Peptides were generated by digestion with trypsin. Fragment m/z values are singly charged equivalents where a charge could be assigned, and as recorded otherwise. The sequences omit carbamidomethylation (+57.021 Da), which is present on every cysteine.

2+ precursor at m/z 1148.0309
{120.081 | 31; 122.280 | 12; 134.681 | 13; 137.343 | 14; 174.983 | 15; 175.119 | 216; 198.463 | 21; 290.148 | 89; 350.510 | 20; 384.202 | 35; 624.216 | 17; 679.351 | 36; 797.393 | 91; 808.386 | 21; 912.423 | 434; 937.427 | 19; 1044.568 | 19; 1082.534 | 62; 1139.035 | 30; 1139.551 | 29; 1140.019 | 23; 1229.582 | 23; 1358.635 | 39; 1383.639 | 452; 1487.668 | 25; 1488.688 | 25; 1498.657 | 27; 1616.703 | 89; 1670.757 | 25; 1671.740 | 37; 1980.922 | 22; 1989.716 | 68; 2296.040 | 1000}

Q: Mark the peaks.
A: 175.119 [y1] | 290.148 [y2] | 679.351 [y5] | 808.386 [y6] | 937.427 [y7] | 1383.639 [y11] | 1498.657 [y12] | 797.393 [b7] | 912.423 [b8] | 1082.534 [b10] | 1229.582 [b11] | 1358.635 [b12] | 1487.668 [b13] | 1616.703 [b14] | 1139.035 [precursor-18(2+)] | 120.081 [imm. F]

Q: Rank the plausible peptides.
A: [-17.0265]-QLPFRGDDGIFEEEFIEDR [high]

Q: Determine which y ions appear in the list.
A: y1, y2, y5, y6, y7, y11 and y12.

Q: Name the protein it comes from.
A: Sorting nexin-3 (LOC118276254, A0A2H1WRC4, Spodoptera frugiperda), residues 104 to 122 (shared; other genes: 1).